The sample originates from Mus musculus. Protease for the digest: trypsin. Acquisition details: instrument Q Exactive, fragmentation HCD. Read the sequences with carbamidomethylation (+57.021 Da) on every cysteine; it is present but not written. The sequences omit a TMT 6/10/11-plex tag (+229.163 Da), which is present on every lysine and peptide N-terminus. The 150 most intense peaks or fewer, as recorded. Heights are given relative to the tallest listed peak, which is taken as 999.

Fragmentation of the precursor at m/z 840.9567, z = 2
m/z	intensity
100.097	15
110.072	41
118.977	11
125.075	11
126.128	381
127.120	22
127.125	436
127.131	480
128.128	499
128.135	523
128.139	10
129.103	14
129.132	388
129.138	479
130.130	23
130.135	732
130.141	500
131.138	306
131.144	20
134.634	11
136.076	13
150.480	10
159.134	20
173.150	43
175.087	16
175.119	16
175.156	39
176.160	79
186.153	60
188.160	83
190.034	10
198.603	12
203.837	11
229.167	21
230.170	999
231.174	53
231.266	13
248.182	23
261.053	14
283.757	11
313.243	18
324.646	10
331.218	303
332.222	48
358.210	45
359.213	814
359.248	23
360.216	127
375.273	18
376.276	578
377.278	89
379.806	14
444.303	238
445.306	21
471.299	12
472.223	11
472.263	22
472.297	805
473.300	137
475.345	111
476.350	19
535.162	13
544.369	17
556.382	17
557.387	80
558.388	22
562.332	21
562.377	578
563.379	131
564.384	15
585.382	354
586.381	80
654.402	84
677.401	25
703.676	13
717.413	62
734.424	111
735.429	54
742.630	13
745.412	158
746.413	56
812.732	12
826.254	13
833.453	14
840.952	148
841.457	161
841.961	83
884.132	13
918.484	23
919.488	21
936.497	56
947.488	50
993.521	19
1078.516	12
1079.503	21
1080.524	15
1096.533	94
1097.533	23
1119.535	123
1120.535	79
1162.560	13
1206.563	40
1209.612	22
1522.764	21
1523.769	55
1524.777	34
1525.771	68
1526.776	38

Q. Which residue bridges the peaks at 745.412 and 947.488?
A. Spacing 202.076 -> tryptophan (W) with oxidation, residue mass 202.074.

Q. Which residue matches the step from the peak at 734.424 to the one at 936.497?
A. The spacing comes out at 202.073. That corresponds to tryptophan (W) with oxidation, residue mass 202.074.

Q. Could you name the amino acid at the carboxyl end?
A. Lysine, symbol K.

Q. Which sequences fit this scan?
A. ELICW[+15.9949]GDSVK
Est. probability: 90%
Other contenders: -

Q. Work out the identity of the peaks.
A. 126.128 reporter ion, 127.120 reporter ion, 127.125 reporter ion, 127.131 reporter ion, 128.128 reporter ion, 128.135 reporter ion, 128.139 reporter ion, 129.132 reporter ion, 129.138 reporter ion, 130.130 reporter ion, 130.135 reporter ion, 130.141 reporter ion, 131.138 reporter ion, 131.144 reporter ion, 230.170 tag ion, 231.174 tag ion iso1, 331.218 a1, 332.222 a1 iso1, 359.213 b1, 359.248 y1-NH3, 360.216 b1 iso1, 376.276 y1, 377.278 y1 iso1, 444.303 a2, 445.306 a2 iso1, 472.297 b2, 473.300 b2 iso1, 475.345 y2, 476.350 y2 iso1, 535.162 int CW[+15.9949]GD, 544.369 y3-H2O, 557.387 a3, 558.388 a3 iso1, 562.377 y3, 563.379 y3 iso1, 564.384 y3 iso2, 585.382 b3, 586.381 b3 iso1, 677.401 y4, 717.413 a4, 734.424 y5, 735.429 y5 iso1, 745.412 b4, 746.413 b4 iso1, 840.952 precursor^2, 841.457 precursor^2 iso1, 841.961 precursor^2 iso2, 918.484 y6-H2O, 919.488 a5, 936.497 y6, 947.488 b5, 1078.516 y7-H2O, 1079.503 y7-NH3, 1096.533 y7, 1097.533 y7 iso1, 1119.535 b7, 1120.535 b7 iso1, 1206.563 b8, 1209.612 y8

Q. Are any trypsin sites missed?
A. Count: 0.

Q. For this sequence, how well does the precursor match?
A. Compared with the calculated m/z (840.9552), the error amounts to +1.8 ppm.

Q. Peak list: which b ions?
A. b1, b2, b3, b4, b5, b7 and b8.